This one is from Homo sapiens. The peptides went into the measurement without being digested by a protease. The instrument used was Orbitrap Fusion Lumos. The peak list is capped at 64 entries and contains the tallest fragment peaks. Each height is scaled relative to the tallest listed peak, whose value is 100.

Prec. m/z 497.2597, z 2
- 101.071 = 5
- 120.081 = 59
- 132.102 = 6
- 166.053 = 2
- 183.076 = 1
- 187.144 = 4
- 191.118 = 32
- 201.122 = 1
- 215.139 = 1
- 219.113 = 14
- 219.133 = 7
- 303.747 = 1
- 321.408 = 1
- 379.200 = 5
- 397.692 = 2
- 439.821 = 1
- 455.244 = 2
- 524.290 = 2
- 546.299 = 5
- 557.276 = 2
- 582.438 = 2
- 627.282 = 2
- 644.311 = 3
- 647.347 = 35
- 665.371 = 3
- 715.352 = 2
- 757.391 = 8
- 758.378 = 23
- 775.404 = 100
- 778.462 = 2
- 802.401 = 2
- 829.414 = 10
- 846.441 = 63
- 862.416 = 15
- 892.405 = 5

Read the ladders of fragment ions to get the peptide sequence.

The precursor at m/z 497.2597 with charge 2+ has a neutral mass of 992.505 Da.

Stepping through the y ions from the C-terminus, beginning from water plus a proton (19.018):
y1 132.102: +113.084 = L/I
y2 219.133: +87.031 = S
y? 546.299: +327.166 = a gap, left open
y? 647.347: +101.048 = T
y? 775.404: +128.057 = Q
y? 846.441: +71.037 = A
Step from the last y ion to MH+: 147.07 = F

With a proton (1.007) as the starting point, the b ladder from the N-terminus reads:
b2 219.113: +218.106 = perhaps A + F (order unknown)
b? 862.416: +643.303 = a gap, left open
What remains between the final b ion and the whole peptide (MH+, less water)? 113.09 = L/I

Sequence with mass gaps: FAQT(327.166 Da)SL. I and L are not distinguished.

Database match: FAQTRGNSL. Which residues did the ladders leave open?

- RGN: calculated 327.166, observed 327.166
Its calculated mass is 992.504 Da, and the precursor gives 992.505.

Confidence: almost certain, 99%
Peaks accounted for: 132.102 is y1, 219.133 is y2, 546.299 is y5, 647.347 is y6, 775.404 is y7, 846.441 is y8, 219.113 is b2, 862.416 is b8, 201.122 is y2-H2O, 757.391 is y7-H2O, 758.378 is y7-NH3, 379.200 is y7-H2O++, 829.414 is y8-NH3, 644.311 is b6-NH3, 191.118 is a2, 101.071 is Q immonium, 120.081 is F immonium